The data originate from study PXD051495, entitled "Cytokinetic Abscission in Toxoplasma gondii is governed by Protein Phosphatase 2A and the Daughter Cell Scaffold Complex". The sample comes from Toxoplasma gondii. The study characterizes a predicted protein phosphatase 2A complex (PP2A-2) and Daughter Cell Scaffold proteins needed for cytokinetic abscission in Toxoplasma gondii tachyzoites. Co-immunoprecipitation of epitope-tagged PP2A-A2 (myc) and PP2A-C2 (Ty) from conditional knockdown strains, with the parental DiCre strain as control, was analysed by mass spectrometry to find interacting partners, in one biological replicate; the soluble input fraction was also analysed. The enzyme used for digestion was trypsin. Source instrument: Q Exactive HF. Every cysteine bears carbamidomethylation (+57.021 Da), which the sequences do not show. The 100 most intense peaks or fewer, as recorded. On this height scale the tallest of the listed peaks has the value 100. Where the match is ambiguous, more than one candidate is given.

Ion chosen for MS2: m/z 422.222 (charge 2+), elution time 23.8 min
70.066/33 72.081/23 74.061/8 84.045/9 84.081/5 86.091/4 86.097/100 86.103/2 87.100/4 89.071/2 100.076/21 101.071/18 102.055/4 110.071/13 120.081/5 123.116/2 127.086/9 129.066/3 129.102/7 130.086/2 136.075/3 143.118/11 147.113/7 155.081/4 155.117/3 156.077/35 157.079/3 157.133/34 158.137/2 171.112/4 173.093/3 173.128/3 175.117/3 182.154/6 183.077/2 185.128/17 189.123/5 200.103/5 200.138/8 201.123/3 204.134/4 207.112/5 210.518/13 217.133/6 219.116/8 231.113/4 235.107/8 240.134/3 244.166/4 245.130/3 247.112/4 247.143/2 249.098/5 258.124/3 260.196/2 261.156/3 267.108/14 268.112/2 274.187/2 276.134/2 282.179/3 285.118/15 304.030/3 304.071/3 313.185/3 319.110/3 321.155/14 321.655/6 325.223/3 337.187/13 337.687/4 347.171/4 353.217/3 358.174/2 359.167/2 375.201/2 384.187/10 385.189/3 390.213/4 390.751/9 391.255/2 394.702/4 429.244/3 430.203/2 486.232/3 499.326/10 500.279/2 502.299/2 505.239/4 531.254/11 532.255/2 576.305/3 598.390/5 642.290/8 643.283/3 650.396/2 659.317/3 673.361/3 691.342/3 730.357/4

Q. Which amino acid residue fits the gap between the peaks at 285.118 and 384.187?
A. The gap is 99.069, which matches valine (V), residue mass 99.068.

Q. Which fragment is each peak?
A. 72.081 = Imm-V | 84.045 = Imm-E-18 | 86.097 = Imm-L/I | 87.100 = Imm-L/I iso1 | 101.071 = Imm-Q | 102.055 = Imm-E | 110.071 = Imm-H | 120.081 = Imm-F | 156.077 = y1 | 157.079 = y1 iso1 | 157.133 = a2 | 158.137 = a2 iso1 | 185.128 = b2 | 200.103 = int AQ | 247.143 = int FV | 267.108 = y2-18 | 268.112 = y2-18 iso1 | 276.134 = int QF | 285.118 = y2 | 313.185 = b3 | 321.155 = y5-18(2+) | 321.655 = y5-18(2+) iso1 | 347.171 = int AQF | 375.201 = int QFV | 384.187 = y3 | 385.189 = y3 iso1 | 531.254 = y4 | 532.255 = y4 iso1 | 642.290 = y5-17 | 659.317 = y5 | 730.357 = y6

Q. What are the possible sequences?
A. LAQFVEH - near certain, 99%

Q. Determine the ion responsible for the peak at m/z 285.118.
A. m/z 285.118 is y2: the last 2 residues (EH), charge 1+.

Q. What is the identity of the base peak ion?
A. You are looking at Imm-L/I at m/z 86.097, which corresponds to the immonium ion of leucine or isoleucine.